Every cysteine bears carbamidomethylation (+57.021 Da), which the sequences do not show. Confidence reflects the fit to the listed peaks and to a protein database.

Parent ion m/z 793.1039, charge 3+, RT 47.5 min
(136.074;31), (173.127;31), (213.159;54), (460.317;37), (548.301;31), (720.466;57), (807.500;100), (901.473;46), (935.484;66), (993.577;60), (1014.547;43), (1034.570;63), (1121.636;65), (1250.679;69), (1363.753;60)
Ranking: {"LSSGSSTPIAILEQWSFLTVIK": "probable"}
PTMs: none
Molecular formula: C110H177N25O33
Monoisotopic mass: 2376.2941 Da
Intensity explained: 71%
Bond coverage: 7 of 21
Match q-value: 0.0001
Identified fragments:
* 460.32 = y4
* 720.47 = y6
* 807.50 = y7
* 993.58 = y8
* 1121.64 = y9
* 1250.68 = y10
* 1363.75 = y11
* 1014.55 = b11
* 173.13 = a2
* 213.16 = int VI

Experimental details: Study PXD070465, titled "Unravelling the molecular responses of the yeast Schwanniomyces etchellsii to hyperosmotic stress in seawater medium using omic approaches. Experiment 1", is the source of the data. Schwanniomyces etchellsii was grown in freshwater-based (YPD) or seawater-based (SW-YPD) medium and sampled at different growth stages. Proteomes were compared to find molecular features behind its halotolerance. The sample: organism: Schwanniomyces etchellsii; strain: CECT 11406; material: yeast cells. Proteolytic enzyme: trypsin. Instrument: TripleTOF 6600+.